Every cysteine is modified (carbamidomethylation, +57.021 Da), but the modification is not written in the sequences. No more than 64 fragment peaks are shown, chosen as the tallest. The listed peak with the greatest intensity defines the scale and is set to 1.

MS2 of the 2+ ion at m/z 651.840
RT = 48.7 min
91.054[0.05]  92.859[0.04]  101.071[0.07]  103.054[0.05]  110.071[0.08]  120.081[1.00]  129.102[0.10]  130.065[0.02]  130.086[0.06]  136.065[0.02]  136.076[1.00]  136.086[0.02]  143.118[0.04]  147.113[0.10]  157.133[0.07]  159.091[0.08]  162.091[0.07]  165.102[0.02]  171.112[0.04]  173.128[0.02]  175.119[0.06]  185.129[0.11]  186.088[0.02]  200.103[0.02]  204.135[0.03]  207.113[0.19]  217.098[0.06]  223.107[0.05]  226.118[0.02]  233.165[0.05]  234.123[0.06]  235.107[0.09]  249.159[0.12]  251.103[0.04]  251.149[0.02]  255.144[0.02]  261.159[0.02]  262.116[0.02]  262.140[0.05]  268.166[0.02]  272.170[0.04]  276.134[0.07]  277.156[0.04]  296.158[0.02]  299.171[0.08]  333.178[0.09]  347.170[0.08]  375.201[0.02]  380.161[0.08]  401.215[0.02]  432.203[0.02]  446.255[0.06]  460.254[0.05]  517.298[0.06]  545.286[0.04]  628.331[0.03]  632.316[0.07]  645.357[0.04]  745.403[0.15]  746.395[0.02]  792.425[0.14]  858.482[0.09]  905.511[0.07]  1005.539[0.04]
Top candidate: FSYLFQALADK
Est. probability: 99%
Modified residues: none
Monoisotopic mass: 1301.6656 Da
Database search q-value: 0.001
Measured neutral mass: 1301.665 Da
Matched peaks: [(147.11, "y1"), (262.14, "y2"), (333.18, "y3"), (446.26, "y4"), (517.30, "y5"), (645.36, "y6"), (792.43, "y7"), (905.51, "y8"), (235.11, "b2"), (129.10, "y1-H2O"), (130.09, "y1-NH3"), (628.33, "y6-NH3"), (217.10, "b2-H2O"), (380.16, "b3-H2O"), (207.11, "a2"), (157.13, "AL-CO internal"), (185.13, "AL internal"), (200.10, "QA internal"), (223.11, "SY-CO internal"), (233.17, "LF-CO internal"), (249.16, "YL-CO internal"), (251.10, "SY internal"), (261.16, "LF internal"), (276.13, "FQ internal"), (277.16, "YL internal"), (347.17, "FQA internal"), (460.25, "LFQA internal"), (101.07, "immonium Q"), (120.08, "immonium F"), (136.08, "immonium Y")]

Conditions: Protease used: trypsin. The peptide ions were fragmented by HCD; the mass spectrometer was Q Exactive Plus.